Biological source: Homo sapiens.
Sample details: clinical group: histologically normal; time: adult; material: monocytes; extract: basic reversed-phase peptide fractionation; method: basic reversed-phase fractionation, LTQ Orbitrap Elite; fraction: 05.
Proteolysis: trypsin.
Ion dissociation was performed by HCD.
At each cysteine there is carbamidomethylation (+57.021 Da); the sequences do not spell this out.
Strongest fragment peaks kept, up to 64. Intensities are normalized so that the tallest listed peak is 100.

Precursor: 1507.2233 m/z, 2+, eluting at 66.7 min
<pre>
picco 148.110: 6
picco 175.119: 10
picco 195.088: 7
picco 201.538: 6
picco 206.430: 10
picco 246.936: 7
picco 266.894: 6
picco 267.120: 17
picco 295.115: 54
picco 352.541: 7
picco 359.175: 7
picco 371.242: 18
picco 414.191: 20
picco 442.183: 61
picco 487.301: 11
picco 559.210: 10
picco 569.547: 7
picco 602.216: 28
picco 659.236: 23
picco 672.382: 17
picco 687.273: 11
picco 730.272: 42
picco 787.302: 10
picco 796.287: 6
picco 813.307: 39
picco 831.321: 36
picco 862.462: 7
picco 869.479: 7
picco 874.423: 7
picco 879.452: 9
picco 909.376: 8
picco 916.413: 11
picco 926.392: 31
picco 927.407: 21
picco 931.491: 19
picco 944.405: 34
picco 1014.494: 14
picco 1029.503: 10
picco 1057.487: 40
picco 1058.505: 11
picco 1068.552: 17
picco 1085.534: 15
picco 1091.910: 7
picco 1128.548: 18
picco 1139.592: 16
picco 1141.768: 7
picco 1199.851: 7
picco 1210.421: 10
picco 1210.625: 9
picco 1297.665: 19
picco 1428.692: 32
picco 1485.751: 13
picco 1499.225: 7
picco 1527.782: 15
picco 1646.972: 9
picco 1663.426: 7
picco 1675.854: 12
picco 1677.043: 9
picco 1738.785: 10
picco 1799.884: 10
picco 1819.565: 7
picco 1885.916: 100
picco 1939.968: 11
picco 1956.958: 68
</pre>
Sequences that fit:
* (carb)-GGHFCGATLIAPNFVMSAAHCVANVNVR [0.99]
Formula: C129H201N41O37S3
Calculated monoisotopic mass: 3012.4269 Da
Precursor mass error: +1.7 ppm
Organism: Homo sapiens
Observed mass: 3012.432 Da
Order taken from the database: G1-H3, P12-V15, C21-V22, A23-N24, V25-V27
Interpreted peaks: 175.119 y1, 487.301 y4, 672.382 y6, 931.491 y8, 1068.552 y9, 1139.592 y10, 1210.625 y11, 1297.665 y12, 1428.692 y13, 1885.916 y17, 1956.958 y18, 295.115 b3, 442.183 b4, 602.216 b5, 659.236 b6, 730.272 b7, 831.321 b8, 944.405 b9, 1057.487 b10, 1128.548 b11, 813.307 b8-H2O, 926.392 b9-H2O, 267.120 a3, 414.191 a4, 916.413 a9, 1029.503 a10, 195.088 int GH, 359.175 int PNF